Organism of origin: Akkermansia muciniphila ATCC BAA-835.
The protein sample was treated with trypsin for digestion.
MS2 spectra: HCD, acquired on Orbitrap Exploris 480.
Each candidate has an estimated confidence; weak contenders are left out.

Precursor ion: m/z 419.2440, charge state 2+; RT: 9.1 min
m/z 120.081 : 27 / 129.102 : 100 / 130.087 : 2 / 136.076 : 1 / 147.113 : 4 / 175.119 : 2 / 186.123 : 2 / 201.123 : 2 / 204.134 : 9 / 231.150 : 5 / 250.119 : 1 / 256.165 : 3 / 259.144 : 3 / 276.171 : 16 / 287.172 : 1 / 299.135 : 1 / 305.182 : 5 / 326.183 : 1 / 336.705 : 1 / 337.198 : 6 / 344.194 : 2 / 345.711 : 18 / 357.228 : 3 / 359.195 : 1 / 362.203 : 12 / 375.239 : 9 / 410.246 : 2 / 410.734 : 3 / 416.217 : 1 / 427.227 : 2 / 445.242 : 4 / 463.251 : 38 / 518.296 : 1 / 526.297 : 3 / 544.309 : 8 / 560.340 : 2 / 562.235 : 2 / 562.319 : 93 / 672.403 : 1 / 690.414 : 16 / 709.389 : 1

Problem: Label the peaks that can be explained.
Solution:
147.113 y1
204.134 y2
305.182 y3
362.203 y4
463.251 y5
562.319 y6
690.414 y7
345.711 y7^2
276.171 b2
375.239 b3
129.102 y1-H2O
130.087 y1-NH3
186.123 y2-H2O
287.172 y3-H2O
344.194 y4-H2O
445.242 y5-H2O
544.309 y6-H2O
672.403 y7-H2O
336.705 y7-H2O^2
337.198 y7-NH3^2
259.144 b2-NH3
357.228 b3-H2O
410.734 precursor-NH3^2
201.123 int. VT
359.195 int. VTGT
120.081 immonium F

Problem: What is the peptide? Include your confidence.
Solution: FKVTGTGK
Match confidence: almost certain, 99%

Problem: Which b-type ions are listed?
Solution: b2 and b3.

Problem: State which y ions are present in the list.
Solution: y1, y2, y3, y4, y5, y6 and y7.

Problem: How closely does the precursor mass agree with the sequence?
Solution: The expected m/z is 419.2451, making the error -2.6 ppm.